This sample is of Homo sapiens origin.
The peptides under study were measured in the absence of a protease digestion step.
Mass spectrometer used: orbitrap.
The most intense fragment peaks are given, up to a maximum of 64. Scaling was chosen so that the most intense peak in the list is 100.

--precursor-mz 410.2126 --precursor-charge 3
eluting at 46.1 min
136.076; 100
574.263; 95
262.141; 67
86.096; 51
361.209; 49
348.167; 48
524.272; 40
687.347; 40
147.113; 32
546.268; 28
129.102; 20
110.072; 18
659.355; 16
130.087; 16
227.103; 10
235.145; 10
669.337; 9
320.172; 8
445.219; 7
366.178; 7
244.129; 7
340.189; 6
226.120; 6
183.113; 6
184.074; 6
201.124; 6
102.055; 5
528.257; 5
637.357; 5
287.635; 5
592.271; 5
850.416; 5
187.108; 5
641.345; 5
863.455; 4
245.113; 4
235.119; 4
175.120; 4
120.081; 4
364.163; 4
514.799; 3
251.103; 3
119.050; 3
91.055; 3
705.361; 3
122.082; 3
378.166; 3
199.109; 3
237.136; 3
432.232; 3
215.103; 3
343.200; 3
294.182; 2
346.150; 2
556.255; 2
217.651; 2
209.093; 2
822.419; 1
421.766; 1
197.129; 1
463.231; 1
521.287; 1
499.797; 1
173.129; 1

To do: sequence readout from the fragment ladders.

The precursor ion (m/z 410.2126, charge 3+) has a neutral mass of 1227.616 Da.

y series, read from the C-terminus, beginning at water plus a proton (19.018):
y1 147.113: +128.095 = K
y2 262.141: +115.028 = D
y3 361.209: +99.068 = V
y4 524.272: +163.063 = Y
y5 637.357: +113.085 = L/I
y7 863.455: +226.098 = a gap that may be E + P (this step gives no order)
From the end of the y ladder to the whole peptide (MH+): 365.17 = a gap that this step does not resolve

b series, reading in from the N-terminus, initial value a proton (1.007):
b? 366.178: +365.171 = a gap that this step does not resolve
b? 463.231: +97.053 = P
b? 592.271: +129.040 = E
b? 705.361: +113.090 = L/I

That gives <365.171>PELYVDK; these steps do not settle the rest. L = Leu or Ile.

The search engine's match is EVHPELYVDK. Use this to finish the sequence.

Gap 365.171 -> EVH (365.170)
The peptide's calculated mass is 1227.614 Da.

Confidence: 0.99
Peak annotations:
136.08: imm(Y)
574.26: b5-H2O
262.14: y2
86.10: imm(L/I)
361.21: y3
348.17: b3-H2O
524.27: y4
687.35: b6-H2O
147.11: y1
129.10: y1-H2O
110.07: imm(H)
130.09: y1-NH3
227.10: PE internal
445.22: b4-H2O
366.18: b3
244.13: y2-H2O
340.19: PEL internal
201.12: a2
102.06: a1
637.36: y5
287.64: b5-H2O++
592.27: b5
850.42: b7-H2O
187.11: VD-CO internal
863.46: y7
245.11: y2-NH3
235.12: HP internal
364.16: HPE internal
705.36: b6
378.17: YVD internal
199.11: PE-CO internal
237.14: VH internal
432.23: y7++
215.10: VD internal
343.20: y3-H2O
346.15: HPE-H2O internal
209.09: PE-H2O internal
463.23: b4